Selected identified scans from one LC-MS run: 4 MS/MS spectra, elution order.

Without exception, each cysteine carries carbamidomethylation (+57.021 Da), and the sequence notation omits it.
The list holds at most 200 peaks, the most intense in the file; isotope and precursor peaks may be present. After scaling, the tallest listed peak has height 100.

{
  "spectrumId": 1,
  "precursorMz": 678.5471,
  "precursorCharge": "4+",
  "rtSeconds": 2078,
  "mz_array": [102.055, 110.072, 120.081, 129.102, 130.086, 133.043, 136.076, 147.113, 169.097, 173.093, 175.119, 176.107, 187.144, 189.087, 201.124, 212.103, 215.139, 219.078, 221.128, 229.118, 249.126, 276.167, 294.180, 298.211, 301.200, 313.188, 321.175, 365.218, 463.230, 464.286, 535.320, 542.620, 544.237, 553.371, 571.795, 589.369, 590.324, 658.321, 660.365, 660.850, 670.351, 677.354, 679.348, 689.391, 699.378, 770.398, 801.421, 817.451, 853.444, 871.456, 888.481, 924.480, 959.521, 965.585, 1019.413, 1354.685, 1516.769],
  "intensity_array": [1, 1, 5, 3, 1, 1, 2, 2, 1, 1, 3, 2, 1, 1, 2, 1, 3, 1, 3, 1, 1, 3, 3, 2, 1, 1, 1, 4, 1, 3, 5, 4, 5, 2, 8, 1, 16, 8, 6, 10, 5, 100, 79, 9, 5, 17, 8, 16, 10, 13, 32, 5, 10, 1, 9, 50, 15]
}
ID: FTGSYVHDRFPDASECCM[Oxidation]AVAFK
Chance of being right: 0.90
Calculated mass: 2710.1614 Da | Residues the ladder does not order: F1-T2, G3-M18
Matched peaks: 147.113 y1; 294.180 y2; 365.218 y3; 464.286 y4; 535.320 y5; 249.126 b2; 129.102 y1-H2O; 130.086 y1-NH3; 221.128 a2; 102.055 immonium E; 110.072 immonium H; 120.081 immonium F; 133.043 immonium C(cam); 136.076 immonium Y
Likely co-fragmented peptide: REEEILTAQAAQVSSQIR [z=3] - 175.119 y1; 544.237 b4; 590.324 y5; 689.391 y6; 770.398 b6; 817.451 y7; 871.456 b7; 959.521 y9

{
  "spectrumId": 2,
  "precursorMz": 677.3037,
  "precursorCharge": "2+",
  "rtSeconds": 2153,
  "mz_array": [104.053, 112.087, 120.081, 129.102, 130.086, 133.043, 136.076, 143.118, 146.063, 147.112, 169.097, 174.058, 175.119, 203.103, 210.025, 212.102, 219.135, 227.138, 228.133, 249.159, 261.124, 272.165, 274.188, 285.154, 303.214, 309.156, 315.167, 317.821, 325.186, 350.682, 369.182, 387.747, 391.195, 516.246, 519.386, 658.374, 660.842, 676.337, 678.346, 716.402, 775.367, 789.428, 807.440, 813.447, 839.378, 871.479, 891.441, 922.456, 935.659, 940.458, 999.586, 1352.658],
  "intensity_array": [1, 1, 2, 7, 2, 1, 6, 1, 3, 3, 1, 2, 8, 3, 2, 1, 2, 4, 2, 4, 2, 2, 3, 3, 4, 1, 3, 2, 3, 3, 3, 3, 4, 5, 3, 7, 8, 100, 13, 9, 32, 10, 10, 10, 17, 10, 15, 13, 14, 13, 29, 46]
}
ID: [Acetyl]-MEEDFDREIK
Chance of being right: 0.90
Calculated mass: 1352.5918 Da | Residues the ladder does not order: F5-I9
Matched peaks: 147.112 y1; 807.440 y6; 922.456 y7; 174.058 b1; 129.102 y1-H2O; 130.086 y1-NH3; 789.428 y6-H2O; 146.063 a1; 104.053 immonium M; 112.087 immonium R-NH3; 120.081 immonium F

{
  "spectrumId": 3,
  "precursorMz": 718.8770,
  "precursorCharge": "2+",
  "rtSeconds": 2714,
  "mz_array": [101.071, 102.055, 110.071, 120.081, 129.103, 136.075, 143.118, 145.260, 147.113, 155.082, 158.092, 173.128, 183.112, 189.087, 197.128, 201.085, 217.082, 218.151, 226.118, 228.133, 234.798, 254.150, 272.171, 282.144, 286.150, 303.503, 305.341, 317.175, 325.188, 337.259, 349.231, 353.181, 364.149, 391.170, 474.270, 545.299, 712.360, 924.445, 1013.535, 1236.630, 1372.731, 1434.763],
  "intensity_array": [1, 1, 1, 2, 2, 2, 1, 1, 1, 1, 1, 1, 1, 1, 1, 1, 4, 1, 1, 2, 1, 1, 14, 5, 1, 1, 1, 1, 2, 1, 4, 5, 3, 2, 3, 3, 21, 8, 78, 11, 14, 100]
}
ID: [Gln->pyro-Glu]-QAVAAPSAAAAAIEGR
Chance of being right: 0.90
Calculated mass: 1435.7419 Da | Residues the ladder does not order: Q1-V3, P6-A11, I13-R16
Matched peaks: 474.270 y4; 545.299 y5; 1013.535 y11; 282.144 b3; 353.181 b4; 158.092 y1-NH3; 155.082 a2; 254.150 a3; 325.188 a4; 101.071 immonium Q; 102.055 immonium E

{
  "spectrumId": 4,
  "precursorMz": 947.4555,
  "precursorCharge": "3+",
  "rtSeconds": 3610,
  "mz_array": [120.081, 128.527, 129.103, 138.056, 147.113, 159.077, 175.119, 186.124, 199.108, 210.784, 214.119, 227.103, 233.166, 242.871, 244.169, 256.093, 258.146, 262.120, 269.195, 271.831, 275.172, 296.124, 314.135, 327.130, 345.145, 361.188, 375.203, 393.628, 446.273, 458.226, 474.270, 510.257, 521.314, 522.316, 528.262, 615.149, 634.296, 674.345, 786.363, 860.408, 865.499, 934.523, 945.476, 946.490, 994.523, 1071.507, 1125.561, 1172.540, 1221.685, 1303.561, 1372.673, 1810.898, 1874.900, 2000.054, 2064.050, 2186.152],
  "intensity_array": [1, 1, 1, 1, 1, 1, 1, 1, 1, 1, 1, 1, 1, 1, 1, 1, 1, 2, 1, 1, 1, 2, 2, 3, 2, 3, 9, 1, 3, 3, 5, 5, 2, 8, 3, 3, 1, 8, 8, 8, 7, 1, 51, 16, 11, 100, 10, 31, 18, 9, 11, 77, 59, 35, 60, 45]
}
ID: DASALEQAANGLTPESLTPNADGNEVQK
Chance of being right: 0.90
Calculated mass: 2839.3472 Da | Residues the ladder does not order: D1-A4, E6-A8, A9-E15, S16-L17, P19-N20, A21-D22, G23-V26
Matched peaks: 147.113 y1; 275.172 y2; 674.345 y6; 860.408 y8; 1071.507 y10; 1172.540 y11; 1372.673 y13; 345.145 b4; 458.226 b5; 786.363 b8; 129.103 y1-H2O; 258.146 y2-NH3; 256.093 b3-H2O; 327.130 b4-H2O; 159.077 a2; 296.124 PES-H2O internal; 314.135 PES internal

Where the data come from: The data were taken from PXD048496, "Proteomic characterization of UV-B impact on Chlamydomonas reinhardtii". Species: Chlamydomonas reinhardtii. Recorded for this sample: material: cells, membrane-enriched pellet; treatment: UV-B; time: 16 h; medium: High Salt Medium. enzyme=trypsin. The peptides were measured on Q Exactive HF.